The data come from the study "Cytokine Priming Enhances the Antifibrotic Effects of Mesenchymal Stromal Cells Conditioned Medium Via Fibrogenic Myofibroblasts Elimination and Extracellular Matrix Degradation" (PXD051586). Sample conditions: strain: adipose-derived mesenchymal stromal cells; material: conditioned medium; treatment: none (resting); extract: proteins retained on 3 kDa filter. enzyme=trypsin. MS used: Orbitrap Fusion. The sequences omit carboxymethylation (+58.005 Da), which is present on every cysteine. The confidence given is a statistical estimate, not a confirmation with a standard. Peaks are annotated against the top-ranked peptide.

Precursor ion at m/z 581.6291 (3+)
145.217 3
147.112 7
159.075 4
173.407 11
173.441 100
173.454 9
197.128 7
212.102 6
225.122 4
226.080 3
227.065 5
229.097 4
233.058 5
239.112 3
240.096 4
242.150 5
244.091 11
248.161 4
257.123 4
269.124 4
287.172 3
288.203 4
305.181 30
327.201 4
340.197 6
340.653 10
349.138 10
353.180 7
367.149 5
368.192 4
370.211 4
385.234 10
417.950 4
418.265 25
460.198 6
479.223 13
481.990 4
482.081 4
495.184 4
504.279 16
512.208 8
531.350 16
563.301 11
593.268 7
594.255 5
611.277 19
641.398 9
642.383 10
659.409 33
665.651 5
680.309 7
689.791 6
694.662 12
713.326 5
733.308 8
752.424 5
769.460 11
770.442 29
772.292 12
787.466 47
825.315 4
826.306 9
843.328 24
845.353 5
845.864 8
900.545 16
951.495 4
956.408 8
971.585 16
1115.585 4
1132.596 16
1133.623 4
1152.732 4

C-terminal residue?
Residue: lysine (K).

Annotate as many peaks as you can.
  147.112 y1 +K
  248.161 y2 +T
  305.181 y3 +G
  418.265 y4 +L
  531.350 y5 +I
  659.409 y6 +Q
  787.466 y7 +Q
  900.545 y8 +L
  971.585 y9 +A
  1132.596 y10 +C
  244.091 b2 +DQ
  512.208 b5 +GPN
  611.277 b6 +V
  772.292 b7 +C
  843.328 b8 +A
  956.408 b9 +L
  287.172 y3-H2O
  641.398 y6-H2O
  642.383 y6-NH3
  769.460 y7-H2O
  770.442 y7-NH3
  385.234 y7-H2O++
  1115.585 y10-NH3
  226.080 b2-H2O
  227.065 b2-NH3
  495.184 b5-NH3
  593.268 b6-H2O
  594.255 b6-NH3
  825.315 b8-H2O
  826.306 b8-NH3
  159.075 GT internal
  212.102 PN internal
  233.058 CA internal
  242.150 LQ internal
  257.123 QQ internal
  269.124 GPN internal
  368.192 GPNV internal

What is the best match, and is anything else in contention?
DQGPNVCALQQILGTK (confidence 0.99)

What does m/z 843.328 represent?
That peak, m/z 843.328, is b8: the first 8 residues (DQGPNVCA), charge 1+.

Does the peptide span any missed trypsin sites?
No missed cleavages.

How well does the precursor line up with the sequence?
We calculate m/z 581.6296, so the error is -0.8 ppm.

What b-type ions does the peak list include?
b2, b5, b6, b7, b8 and b9.